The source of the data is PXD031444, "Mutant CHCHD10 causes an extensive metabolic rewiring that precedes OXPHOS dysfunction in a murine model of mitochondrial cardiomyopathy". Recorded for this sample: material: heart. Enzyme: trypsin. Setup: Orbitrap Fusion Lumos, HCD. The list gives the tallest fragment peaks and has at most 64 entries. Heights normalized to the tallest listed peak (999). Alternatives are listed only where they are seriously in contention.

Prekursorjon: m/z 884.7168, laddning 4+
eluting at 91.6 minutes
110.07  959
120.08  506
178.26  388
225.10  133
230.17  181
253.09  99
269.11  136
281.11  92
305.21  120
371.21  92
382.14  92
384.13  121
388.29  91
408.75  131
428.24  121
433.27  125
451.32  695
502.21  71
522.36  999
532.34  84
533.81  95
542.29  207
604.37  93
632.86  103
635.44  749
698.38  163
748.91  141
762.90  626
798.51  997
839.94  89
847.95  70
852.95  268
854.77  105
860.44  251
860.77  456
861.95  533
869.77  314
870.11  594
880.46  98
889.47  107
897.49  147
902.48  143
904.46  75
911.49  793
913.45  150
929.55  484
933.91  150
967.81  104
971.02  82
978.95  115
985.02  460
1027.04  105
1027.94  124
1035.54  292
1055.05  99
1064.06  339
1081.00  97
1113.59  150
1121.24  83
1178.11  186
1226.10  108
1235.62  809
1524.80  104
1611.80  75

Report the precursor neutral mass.
3534.838 Da; that is (m/z − 1.00728) times 4.

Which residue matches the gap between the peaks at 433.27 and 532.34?
Observed difference: 99.07. Matching residue: valine (V). Residue mass: 99.07.

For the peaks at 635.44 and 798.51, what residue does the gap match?
The gap amounts to 163.07; the matching residue is tyrosine (Y) at residue mass 163.06.

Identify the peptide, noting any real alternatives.
[TMTpro]-QVQRPGFFMEPTVFTGVEDHMYLAK[TMTpro]
P(correct): 0.99

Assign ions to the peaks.
ion	m/z
immonium H	110.07
immonium F	120.08
internal DH-CO	225.10
internal DH	253.09
internal HM	269.11
whole tag	305.21
internal EDH	382.14
internal DHM	384.13
b4 2+	408.75
b1	433.27
y1	451.32
y2	522.36
b2	532.34
y6 2+	533.81
b8 2+	632.86
y3	635.44
b9 2+	698.38
b10 2+	762.90
y4	798.51
b12-H2O 2+	852.95
b12 2+	861.95
b20 3+	869.77
b20 3+ 13C	870.11
parent-NH3 4+	880.46
b13-H2O 2+	902.48
b13 2+	911.49
b21 3+	913.45
y5	929.55
b22 3+	967.81
b14 2+	985.02
b15-NH3 2+	1027.04
b15 2+	1035.54
b16-H2O 2+	1055.05
b16 2+	1064.06
b17 2+	1113.59
b18 2+	1178.11
b19 2+	1235.62
b10	1524.80

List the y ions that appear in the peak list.
y1, y2, y3, y4, y5 and y6.